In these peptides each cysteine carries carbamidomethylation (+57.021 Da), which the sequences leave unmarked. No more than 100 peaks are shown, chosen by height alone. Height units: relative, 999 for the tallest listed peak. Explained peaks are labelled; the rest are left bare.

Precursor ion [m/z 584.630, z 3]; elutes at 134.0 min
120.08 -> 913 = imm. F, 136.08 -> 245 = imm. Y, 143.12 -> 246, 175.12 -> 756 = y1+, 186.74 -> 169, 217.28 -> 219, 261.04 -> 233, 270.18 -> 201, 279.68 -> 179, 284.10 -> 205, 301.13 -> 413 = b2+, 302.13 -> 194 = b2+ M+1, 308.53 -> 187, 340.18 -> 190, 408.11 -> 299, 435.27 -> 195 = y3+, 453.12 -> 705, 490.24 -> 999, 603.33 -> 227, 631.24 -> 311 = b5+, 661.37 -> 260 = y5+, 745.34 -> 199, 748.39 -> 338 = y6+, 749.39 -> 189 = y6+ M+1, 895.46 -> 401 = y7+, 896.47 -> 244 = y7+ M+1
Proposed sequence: YHTDNIIFSPEFLR - firm
Modifications: none; Formula: C82H118N20O23; Theoretical neutral mass: 1750.8679 Da; Matched intensity: 51%; Cleavages seen: 7 of 13; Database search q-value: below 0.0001; Protein: UDP-glucose 6-dehydrogenase (ugd, B4F145); Location: 131-144; Organism: Proteus mirabilis; Neutral mass: 1750.868 Da; Stretches of unproven order: Y1-H2, T3-N5, P10-E11, F12-L13

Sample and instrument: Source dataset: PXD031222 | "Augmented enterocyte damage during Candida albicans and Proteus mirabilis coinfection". The study covers Candida albicans and Proteus mirabilis HI4320. Recorded for this sample: strain: HI4320; medium: KBM cell culture medium; treatment: none (unconditioned medium); time: 5 h. Proteins were cut into peptides with trypsin. Instrument | Q Exactive HF.